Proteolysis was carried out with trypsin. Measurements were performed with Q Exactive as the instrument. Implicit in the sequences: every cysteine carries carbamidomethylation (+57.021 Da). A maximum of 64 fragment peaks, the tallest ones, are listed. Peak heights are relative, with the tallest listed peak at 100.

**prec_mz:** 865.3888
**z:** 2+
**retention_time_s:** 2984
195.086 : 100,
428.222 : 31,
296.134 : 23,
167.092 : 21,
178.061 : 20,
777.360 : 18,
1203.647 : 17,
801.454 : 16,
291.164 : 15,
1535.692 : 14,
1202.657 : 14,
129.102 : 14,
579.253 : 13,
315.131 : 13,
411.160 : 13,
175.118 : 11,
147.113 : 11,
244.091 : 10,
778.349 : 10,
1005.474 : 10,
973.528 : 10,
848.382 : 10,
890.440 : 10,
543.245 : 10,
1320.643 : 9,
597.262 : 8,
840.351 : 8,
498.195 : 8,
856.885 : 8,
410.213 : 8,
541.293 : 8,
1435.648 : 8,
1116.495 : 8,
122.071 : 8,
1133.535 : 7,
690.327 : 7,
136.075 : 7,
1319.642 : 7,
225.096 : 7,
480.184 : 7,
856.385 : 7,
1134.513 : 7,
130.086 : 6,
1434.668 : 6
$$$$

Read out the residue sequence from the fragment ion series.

For the precursor at m/z 865.3888 in charge state 2+, the neutral mass is 1728.763 Da.

Stepping through the y ions from the C-terminus, beginning from water plus a proton (19.018):
y1 147.113: +128.095 = K
y3 291.164: +144.051 = possibly G + S (order not shown)
y4 428.222: +137.058 = H
y5 543.245: +115.023 = D
y6 690.327: +147.082 = F
y7 777.360: +87.033 = S
y8 890.440: +113.080 = L/I
y9 1005.474: +115.034 = D
y10 1133.535: +128.061 = Q
y12 1319.642: +186.107 = possibly S + V (order not shown)
y13 1434.668: +115.026 = D
Remainder from the last y ion to MH+: 295.10 = a gap, not read here

Start at 1.007 (a proton) and follow the b series from the N-terminus:
b2 195.086: +194.079 = possibly G + H (order not shown)
b3 296.134: +101.048 = T
b4 411.160: +115.026 = D
b5 498.195: +87.035 = S
b6 597.262: +99.067 = V
b8 840.351: +243.089 = possibly D + Q, or E + N, or G + W (order not shown)

Combined: [gap 194.079]TDSVQDLSFDH[gap 144.051]K. These steps give only the mass of each gap. Mass does not tell L from I, so L stands for either.

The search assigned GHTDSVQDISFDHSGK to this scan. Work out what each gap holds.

- GH: calculated 194.080, observed 194.079
- SG: calculated 144.053, observed 144.051
Total: 1728.770 Da calculated, 1728.763 Da from the precursor.

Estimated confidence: 0.99
Peak assignments:
b2: 195.086
y4: 428.222
b3: 296.134
a2: 167.092
y7: 777.360
y3: 291.164
y14: 1535.692
y1-H2O: 129.102
b6-H2O: 579.253
b4: 411.160
y1: 147.113
internal QD: 244.091
y9: 1005.474
y8: 890.440
y5: 543.245
y12 M+1: 1320.643
b6: 597.262
b8: 840.351
b5: 498.195
prec-NH3++: 856.885
y4-H2O: 410.213
y10-NH3: 1116.495
y10: 1133.535
y6: 690.327
y12: 1319.642
internal HS: 225.096
b5-H2O: 480.184
prec-H2O++: 856.385
y1-NH3: 130.086
y13: 1434.668